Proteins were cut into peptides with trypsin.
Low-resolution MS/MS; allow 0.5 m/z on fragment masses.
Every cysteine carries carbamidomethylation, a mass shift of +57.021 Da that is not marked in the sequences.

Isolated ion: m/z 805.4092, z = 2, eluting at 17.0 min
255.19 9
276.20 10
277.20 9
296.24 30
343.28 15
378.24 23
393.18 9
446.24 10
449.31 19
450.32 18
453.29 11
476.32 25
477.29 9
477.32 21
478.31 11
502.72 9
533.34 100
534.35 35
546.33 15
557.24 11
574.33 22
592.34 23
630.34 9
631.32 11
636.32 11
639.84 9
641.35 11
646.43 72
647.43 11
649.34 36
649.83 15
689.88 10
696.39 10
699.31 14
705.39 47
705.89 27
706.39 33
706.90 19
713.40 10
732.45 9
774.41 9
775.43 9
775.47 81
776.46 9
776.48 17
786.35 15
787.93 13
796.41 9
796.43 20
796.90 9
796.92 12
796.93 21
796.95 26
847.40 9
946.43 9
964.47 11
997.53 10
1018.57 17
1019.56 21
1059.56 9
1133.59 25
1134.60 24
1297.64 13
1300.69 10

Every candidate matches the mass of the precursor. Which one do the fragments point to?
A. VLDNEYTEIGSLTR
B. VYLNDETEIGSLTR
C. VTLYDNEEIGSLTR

C
A count of matched b and y ions gives 9 for A, 7 for B and 13 for C.

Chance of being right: 0.99
Identified fragments:
533.34 y5
775.47 y7
646.43 y6
705.39 y12++
534.35 y5 M+1
296.24 b3-H2O
1133.59 y10
476.32 y4
592.34 b5
574.33 b5-H2O
477.32 b4
796.43 precursor-H2O++
449.31 a4
1018.57 y9
964.47 b8
647.43 y6 M+1
276.20 y2
1059.56 b9-H2O
776.46 y7 M+1
946.43 b8-H2O